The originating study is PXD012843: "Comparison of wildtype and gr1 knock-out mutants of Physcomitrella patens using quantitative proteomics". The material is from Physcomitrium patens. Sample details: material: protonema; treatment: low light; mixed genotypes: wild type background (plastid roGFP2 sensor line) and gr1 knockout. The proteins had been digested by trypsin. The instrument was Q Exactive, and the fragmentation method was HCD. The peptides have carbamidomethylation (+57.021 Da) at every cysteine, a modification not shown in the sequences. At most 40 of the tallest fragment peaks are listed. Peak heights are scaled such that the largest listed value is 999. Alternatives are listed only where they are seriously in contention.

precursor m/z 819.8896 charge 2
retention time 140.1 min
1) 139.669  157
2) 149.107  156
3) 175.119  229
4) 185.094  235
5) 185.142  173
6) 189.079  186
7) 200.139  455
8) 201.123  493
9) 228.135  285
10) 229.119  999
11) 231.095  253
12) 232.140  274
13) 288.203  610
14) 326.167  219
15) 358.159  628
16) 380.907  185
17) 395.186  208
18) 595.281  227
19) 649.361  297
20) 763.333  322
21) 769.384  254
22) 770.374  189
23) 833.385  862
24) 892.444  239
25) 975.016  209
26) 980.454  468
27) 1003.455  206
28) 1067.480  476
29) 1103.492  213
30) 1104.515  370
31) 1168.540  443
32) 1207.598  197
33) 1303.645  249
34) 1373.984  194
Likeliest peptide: VEELTSFPEM(+15.99)LDGR
Assignment confidence: 0.99
Precursor error: +2.4 ppm
Intensity explained: 46%
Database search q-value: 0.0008
Residues whose order the peaks leave open: V1-E2, P8-D12
Peak assignments:
ion	m/z
y1	175.12
a2	201.12
b2	229.12
y2	232.14
b3	358.16
y7-CH4SO	769.38
y7	833.39
y8	980.45
y9	1067.48
y10	1168.54